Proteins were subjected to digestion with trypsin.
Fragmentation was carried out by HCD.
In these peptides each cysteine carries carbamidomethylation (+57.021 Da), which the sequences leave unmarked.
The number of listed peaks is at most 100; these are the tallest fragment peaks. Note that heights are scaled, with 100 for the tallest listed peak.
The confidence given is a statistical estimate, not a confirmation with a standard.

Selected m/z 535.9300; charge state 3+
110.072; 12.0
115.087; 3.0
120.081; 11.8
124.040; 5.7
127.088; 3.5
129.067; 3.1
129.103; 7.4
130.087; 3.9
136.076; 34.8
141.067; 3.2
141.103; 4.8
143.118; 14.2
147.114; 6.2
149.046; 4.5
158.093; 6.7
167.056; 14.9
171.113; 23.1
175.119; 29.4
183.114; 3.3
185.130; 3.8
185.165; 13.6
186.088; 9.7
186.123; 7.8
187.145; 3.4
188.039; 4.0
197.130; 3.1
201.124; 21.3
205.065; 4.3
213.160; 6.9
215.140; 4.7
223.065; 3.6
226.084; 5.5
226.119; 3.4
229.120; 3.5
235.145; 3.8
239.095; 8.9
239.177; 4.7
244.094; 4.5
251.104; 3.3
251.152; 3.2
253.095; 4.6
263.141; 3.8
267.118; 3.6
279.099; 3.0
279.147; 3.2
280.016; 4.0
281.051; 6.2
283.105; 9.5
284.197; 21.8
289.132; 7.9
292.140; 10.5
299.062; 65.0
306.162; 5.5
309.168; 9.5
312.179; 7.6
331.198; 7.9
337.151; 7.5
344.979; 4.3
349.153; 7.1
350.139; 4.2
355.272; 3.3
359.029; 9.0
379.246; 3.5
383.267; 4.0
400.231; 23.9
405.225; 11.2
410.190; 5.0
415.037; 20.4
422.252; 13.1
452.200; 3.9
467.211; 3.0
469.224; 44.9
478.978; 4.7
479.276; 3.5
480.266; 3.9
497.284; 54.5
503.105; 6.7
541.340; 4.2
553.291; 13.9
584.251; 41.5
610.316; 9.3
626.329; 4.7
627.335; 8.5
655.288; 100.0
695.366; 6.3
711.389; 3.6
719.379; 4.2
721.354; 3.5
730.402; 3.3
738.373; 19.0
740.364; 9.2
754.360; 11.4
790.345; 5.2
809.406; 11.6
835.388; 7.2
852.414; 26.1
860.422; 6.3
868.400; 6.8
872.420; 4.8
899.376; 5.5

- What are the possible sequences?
  (carb)-KHIMGQNVADYMR (confidence 90%)

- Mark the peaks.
  175.12	y1+
306.16	y2+
469.22	y3+
584.25	y4+
655.29	y5+
754.36	y6+
868.40	y7+
309.17	b2+
422.25	b3+
553.29	b4+
610.32	b5+
738.37	b6+
852.41	b7+
158.09	y1-NH3+
289.13	y2-NH3+
452.20	y3-NH3+
292.14	b2-NH3+
405.23	b3-NH3+
721.35	b6-NH3+
835.39	b7-NH3+
143.12	internal VA-CO
171.11	internal VA
186.09	internal GQ
251.10	internal DY-CO
251.15	internal HI
279.10	internal DY
110.07	imm. H
136.08	imm. Y

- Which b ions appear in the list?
  b2, b3, b4, b5, b6 and b7.